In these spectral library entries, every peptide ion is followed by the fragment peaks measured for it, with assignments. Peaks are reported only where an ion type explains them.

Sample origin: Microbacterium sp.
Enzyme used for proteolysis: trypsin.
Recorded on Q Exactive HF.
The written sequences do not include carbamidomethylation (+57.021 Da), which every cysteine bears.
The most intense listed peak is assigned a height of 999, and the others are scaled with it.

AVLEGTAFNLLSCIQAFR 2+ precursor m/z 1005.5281
mz = 143.118 | abundance = 507 | annotation = a2 / mz = 171.113 | abundance = 593 | annotation = b2 / mz = 175.119 | abundance = 412 | annotation = y1 / mz = 243.135 | abundance = 418 | annotation = int. LE
mz = 284.197 | abundance = 407 | annotation = b3 / mz = 322.188 | abundance = 164 | annotation = y2 / mz = 393.224 | abundance = 355 | annotation = y3 / mz = 521.286 | abundance = 195 | annotation = y4
mz = 634.361 | abundance = 116 | annotation = y5 / mz = 794.391 | abundance = 357 | annotation = y6 / mz = 881.436 | abundance = 999 | annotation = y7 / mz = 994.518 | abundance = 830 | annotation = y8
mz = 1107.595 | abundance = 500 | annotation = y9 / mz = 1221.637 | abundance = 832 | annotation = y10 / mz = 1368.704 | abundance = 921 | annotation = y11 / mz = 1439.744 | abundance = 601 | annotation = y12
mz = 1540.795 | abundance = 323 | annotation = y13 / mz = 1597.814 | abundance = 576 | annotation = y14
Reliability: very strong, 99%

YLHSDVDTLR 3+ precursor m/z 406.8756
mz = 86.097 | abundance = 510 | annotation = imm(L/I) / mz = 88.040 | abundance = 95 | annotation = imm(D) / mz = 110.072 | abundance = 653 | annotation = imm(H) / mz = 136.076 | abundance = 999 | annotation = imm(Y)
mz = 158.092 | abundance = 77 | annotation = y1-NH3 / mz = 175.119 | abundance = 565 | annotation = y1 / mz = 225.099 | abundance = 75 | annotation = int. HS / mz = 251.152 | abundance = 109 | annotation = int. LH
mz = 288.203 | abundance = 223 | annotation = y2 / mz = 340.126 | abundance = 226 | annotation = int. HSD / mz = 389.252 | abundance = 422 | annotation = y3 / mz = 414.213 | abundance = 100 | annotation = b3
mz = 486.271 | abundance = 67 | annotation = y4-H2O / mz = 504.280 | abundance = 324 | annotation = y4 / mz = 603.354 | abundance = 55 | annotation = y5 / mz = 616.277 | abundance = 107 | annotation = b5
Reliability: very strong, 99%

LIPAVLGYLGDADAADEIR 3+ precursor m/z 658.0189
mz = 136.076 | abundance = 538 | annotation = imm(Y) / mz = 141.102 | abundance = 209 | annotation = int. PA-CO / mz = 158.093 | abundance = 89 | annotation = y1-NH3 / mz = 159.076 | abundance = 104 | annotation = int. DA-CO
mz = 169.097 | abundance = 796 | annotation = int. PA / mz = 171.113 | abundance = 80 | annotation = int. AV / mz = 173.055 | abundance = 67 | annotation = int. GD / mz = 175.120 | abundance = 482 | annotation = y1
mz = 187.072 | abundance = 207 | annotation = int. DA / mz = 199.181 | abundance = 999 | annotation = a2 / mz = 227.176 | abundance = 116 | annotation = b2 / mz = 268.166 | abundance = 717 | annotation = int. PAV
mz = 286.143 | abundance = 99 | annotation = int. LGD / mz = 288.203 | abundance = 474 | annotation = y2 / mz = 334.177 | abundance = 103 | annotation = int. LGY / mz = 381.250 | abundance = 254 | annotation = int. IPAV
mz = 417.246 | abundance = 363 | annotation = y3 / mz = 438.272 | abundance = 117 | annotation = int. PAVLG / mz = 447.263 | abundance = 81 | annotation = int. LGYL / mz = 532.274 | abundance = 385 | annotation = y4
mz = 603.310 | abundance = 637 | annotation = y5 / mz = 674.350 | abundance = 575 | annotation = y6 / mz = 789.373 | abundance = 694 | annotation = y7 / mz = 860.415 | abundance = 107 | annotation = y8
mz = 1032.458 | abundance = 641 | annotation = y10 / mz = 1145.546 | abundance = 92 | annotation = y11
Reliability: very strong, 99%

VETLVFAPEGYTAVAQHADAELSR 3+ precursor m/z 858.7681
mz = 185.166 | abundance = 72 | annotation = int. LV-CO / mz = 187.144 | abundance = 376 | annotation = int. TL-CO / mz = 191.118 | abundance = 55 | annotation = int. FA-CO / mz = 199.109 | abundance = 145 | annotation = int. PE-CO
mz = 200.103 | abundance = 152 | annotation = int. AQ / mz = 201.124 | abundance = 424 | annotation = a2 / mz = 213.087 | abundance = 167 | annotation = int. ET-H2O / mz = 213.160 | abundance = 173 | annotation = int. LV
mz = 215.140 | abundance = 562 | annotation = int. TL / mz = 219.114 | abundance = 54 | annotation = int. FA / mz = 219.150 | abundance = 120 | annotation = int. VF-CO / mz = 227.102 | abundance = 268 | annotation = int. PE
mz = 229.119 | abundance = 910 | annotation = b2 / mz = 231.098 | abundance = 63 | annotation = int. ET / mz = 247.144 | abundance = 233 | annotation = int. VF / mz = 262.151 | abundance = 112 | annotation = y2
mz = 284.124 | abundance = 318 | annotation = int. PEG / mz = 296.197 | abundance = 66 | annotation = int. TLV-H2O / mz = 312.156 | abundance = 755 | annotation = b3-H2O / mz = 314.210 | abundance = 322 | annotation = int. TLV
mz = 318.183 | abundance = 59 | annotation = int. VFA / mz = 326.172 | abundance = 259 | annotation = int. ETL-H2O / mz = 330.166 | abundance = 866 | annotation = b3 / mz = 344.183 | abundance = 200 | annotation = int. ETL
mz = 360.232 | abundance = 56 | annotation = int. LVF / mz = 375.235 | abundance = 200 | annotation = y3 / mz = 415.256 | abundance = 215 | annotation = a4 / mz = 425.239 | abundance = 573 | annotation = b4-H2O
mz = 443.251 | abundance = 419 | annotation = b4 / mz = 447.188 | abundance = 156 | annotation = int. PEGY / mz = 524.310 | abundance = 125 | annotation = b5-H2O / mz = 542.321 | abundance = 186 | annotation = b5
mz = 575.316 | abundance = 499 | annotation = y5 / mz = 619.273 | abundance = 193 | annotation = int. PEGYTA / mz = 690.339 | abundance = 230 | annotation = y6 / mz = 761.385 | abundance = 272 | annotation = y7
mz = 898.439 | abundance = 474 | annotation = y8 / mz = 907.939 | abundance = 176 | annotation = y17^2 / mz = 908.433 | abundance = 232 | annotation = y17^2+i / mz = 943.460 | abundance = 53 | annotation = y18^2
mz = 1009.480 | abundance = 65 | annotation = y9-NH3 / mz = 1026.500 | abundance = 343 | annotation = y9 / mz = 1097.536 | abundance = 999 | annotation = y10 / mz = 1196.607 | abundance = 465 | annotation = y11
mz = 1267.641 | abundance = 422 | annotation = y12 / mz = 1368.687 | abundance = 393 | annotation = y13 / mz = 1588.772 | abundance = 58 | annotation = y15 / mz = 1814.885 | abundance = 133 | annotation = y17
Reliability: very strong, 99%

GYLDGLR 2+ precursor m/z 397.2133
mz = 86.097 | abundance = 999 | annotation = imm(L/I) / mz = 136.076 | abundance = 984 | annotation = imm(Y) / mz = 158.092 | abundance = 152 | annotation = y1-NH3 / mz = 175.119 | abundance = 195 | annotation = y1
mz = 193.098 | abundance = 991 | annotation = a2 / mz = 221.092 | abundance = 170 | annotation = b2 / mz = 345.226 | abundance = 353 | annotation = y3 / mz = 460.250 | abundance = 162 | annotation = y4
mz = 573.337 | abundance = 387 | annotation = y5
Reliability: very strong, 99%